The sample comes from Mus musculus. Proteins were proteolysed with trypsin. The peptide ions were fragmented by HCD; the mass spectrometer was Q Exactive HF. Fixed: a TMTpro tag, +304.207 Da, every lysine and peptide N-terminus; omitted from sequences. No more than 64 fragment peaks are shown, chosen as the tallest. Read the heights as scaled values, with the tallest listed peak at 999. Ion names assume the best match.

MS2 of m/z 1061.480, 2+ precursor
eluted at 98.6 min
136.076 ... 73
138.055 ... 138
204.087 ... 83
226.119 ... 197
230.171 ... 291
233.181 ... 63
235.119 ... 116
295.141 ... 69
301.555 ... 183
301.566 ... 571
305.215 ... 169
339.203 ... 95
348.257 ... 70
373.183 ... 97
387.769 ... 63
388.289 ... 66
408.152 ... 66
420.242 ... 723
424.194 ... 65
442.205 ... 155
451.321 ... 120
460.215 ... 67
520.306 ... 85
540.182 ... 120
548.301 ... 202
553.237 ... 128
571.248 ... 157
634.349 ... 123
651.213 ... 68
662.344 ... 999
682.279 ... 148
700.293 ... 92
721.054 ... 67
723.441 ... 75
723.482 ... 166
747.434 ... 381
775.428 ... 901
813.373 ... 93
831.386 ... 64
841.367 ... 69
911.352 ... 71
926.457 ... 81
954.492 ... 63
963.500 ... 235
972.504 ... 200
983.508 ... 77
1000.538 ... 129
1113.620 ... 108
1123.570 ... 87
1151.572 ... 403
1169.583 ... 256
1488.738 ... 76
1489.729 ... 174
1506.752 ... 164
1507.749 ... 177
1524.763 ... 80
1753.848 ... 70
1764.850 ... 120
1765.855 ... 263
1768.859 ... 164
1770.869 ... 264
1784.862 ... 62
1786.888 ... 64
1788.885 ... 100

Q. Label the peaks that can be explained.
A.
305.215	whole tag
339.203	LPQ internal
373.183	y3-H3PO4
420.242	b1
520.306	a2
540.182	y4-H3PO4
548.301	b2
634.349	a3
662.344	b3
747.434	a4
775.428	b4
911.352	y7-H3PO4
983.508	b6-NH3
1000.538	b6
1113.620	b7

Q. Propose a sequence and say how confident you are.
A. DQNLPQILEES[Phospho]RS[Phospho]E 99%

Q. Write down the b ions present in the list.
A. b1, b2, b3, b4, b6 and b7.

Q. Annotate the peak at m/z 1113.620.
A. The m/z 1113.620 peak is b7, meaning the first 7 residues (DQNLPQI), charge 1+.

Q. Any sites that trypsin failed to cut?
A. 1; cleavage was missed after R12.